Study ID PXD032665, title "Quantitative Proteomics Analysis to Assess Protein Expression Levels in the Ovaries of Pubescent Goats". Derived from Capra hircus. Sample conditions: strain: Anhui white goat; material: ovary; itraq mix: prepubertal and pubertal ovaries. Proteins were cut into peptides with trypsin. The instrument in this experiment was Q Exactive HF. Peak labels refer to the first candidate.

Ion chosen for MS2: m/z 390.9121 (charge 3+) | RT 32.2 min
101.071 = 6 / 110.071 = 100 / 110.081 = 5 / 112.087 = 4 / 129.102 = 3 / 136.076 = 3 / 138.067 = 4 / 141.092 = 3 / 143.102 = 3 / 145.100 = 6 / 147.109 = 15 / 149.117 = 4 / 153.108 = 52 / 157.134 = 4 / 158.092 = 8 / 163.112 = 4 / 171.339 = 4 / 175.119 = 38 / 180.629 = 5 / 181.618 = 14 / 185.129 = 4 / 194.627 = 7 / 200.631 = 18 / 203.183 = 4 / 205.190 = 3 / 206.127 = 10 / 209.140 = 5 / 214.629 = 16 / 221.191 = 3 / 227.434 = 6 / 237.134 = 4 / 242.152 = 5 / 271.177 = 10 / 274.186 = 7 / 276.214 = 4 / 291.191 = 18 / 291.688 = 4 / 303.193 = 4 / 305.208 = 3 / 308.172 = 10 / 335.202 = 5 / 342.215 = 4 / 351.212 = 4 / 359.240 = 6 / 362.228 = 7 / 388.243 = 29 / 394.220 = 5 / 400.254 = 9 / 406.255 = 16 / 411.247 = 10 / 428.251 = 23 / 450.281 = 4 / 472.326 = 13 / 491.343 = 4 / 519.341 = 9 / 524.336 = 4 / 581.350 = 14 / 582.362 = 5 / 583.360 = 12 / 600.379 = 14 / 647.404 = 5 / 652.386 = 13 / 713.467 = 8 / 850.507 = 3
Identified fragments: 175.119: y1 +R, 274.186: y2 +V, 411.247: y3 +H, 206.127: y3^2, 524.336: y4 +L, 581.350: y5 +G, 652.386: y6 +A, 406.255: b1 +[+304.2054]-T, 519.341: b2 +L, 647.404: b4 +AG, 158.092: y1-17, 394.220: y3-17, 491.343: a2, 242.152: internal-LAG, 308.172: internal-GLH, 110.071: imm(H), 112.087: imm(R-17)
Sequence: [+304.2054]-TLAGLHVR (confident)
PTMs: an iTRAQ 8-plex tag on the N-terminus
Formula: C45[13C]7H91N16[15N]O13
Matched intensity: 40%
Bond coverage: 7 of 7
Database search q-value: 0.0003
Precursor neutral mass: 1169.714 Da
Residues the ladder does not order: none